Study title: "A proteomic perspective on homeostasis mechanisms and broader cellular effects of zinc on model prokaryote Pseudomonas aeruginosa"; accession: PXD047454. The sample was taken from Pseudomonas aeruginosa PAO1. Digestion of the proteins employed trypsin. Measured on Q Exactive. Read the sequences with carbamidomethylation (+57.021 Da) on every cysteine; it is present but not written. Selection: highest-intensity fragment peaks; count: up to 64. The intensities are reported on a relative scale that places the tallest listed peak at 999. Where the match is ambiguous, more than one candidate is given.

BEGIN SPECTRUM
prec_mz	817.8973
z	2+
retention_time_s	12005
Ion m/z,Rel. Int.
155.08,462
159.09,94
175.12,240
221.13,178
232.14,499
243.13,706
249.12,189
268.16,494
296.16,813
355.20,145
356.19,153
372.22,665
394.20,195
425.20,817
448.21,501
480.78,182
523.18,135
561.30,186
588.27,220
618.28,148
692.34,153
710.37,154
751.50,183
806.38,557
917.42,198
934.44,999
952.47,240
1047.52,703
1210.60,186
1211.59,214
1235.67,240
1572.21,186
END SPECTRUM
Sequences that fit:
- [Gln->pyro-Glu]-QALEYLQNMLSEGR: firm, 99%
Chemical formula: C70H111N19O24S | Calculated mass: 1633.7770 Da | From protein: Probable chemotaxis protein (PA3349, Q9HYP7) | Location: 213-226 | Protein's organism: Pseudomonas aeruginosa | Observed mass: 1633.780 Da | Order not fixed by the main ion series: Q1-L3, S11-E12
Ions assigned:
- 155.08: a(2)
- 175.12: y(1)
- 232.14: y(2)
- 243.13: internal LE
- 268.16: a(3)
- 296.16: b(3)
- 356.19: internal LQN
- 425.20: b(4)
- 448.21: y(4)
- 561.30: y(5)
- 588.27: b(5)
- 692.34: y(6)
- 806.38: y(7)
- 917.42: y(8)-NH3
- 934.44: y(8)
- 1047.52: y(9)
- 1210.60: y(10)
- 1211.59: y(10) 13C